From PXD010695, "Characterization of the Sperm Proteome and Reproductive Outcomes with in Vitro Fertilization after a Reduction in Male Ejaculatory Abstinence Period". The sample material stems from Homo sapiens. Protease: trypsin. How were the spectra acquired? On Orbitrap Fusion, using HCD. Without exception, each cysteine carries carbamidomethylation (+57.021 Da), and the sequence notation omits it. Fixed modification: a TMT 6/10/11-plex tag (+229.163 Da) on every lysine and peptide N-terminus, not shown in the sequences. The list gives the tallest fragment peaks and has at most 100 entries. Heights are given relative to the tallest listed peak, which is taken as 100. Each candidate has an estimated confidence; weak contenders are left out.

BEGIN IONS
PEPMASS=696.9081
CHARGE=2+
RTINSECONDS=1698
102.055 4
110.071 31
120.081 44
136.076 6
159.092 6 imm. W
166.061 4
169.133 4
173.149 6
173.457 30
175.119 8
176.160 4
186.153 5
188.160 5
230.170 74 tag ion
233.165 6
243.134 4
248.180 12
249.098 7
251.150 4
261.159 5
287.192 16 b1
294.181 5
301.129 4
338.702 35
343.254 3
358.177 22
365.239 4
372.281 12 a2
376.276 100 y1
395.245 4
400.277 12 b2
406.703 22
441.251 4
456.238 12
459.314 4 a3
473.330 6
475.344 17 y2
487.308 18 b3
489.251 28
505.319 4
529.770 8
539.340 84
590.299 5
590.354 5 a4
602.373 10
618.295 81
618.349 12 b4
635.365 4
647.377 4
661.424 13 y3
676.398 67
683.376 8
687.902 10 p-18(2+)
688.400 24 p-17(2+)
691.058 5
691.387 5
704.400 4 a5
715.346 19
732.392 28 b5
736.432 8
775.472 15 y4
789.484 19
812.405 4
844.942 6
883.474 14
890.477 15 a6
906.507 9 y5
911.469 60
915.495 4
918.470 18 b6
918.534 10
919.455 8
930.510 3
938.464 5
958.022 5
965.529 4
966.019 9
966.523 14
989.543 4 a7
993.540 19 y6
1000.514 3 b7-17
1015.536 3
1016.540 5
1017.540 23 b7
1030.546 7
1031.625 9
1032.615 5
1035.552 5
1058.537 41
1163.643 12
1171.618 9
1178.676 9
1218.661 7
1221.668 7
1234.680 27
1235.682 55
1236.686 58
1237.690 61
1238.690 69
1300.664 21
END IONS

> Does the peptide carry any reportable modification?
No, none to report.

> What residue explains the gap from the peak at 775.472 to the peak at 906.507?
The step is 131.035; methionine (M) has residue mass 131.040 and matches it.

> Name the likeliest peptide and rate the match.
GLSMNWVK (99%)
Likely also present: GSDEPPVFLEIHYK, 3+, precursor 697.05. Ions: b3 489.251, y2 539.340, b4 618.295, y3 676.398, b5 715.346, y4 789.484, b7 911.469, b8 1058.537, b9 1171.618, y7 1178.676, b10 1300.664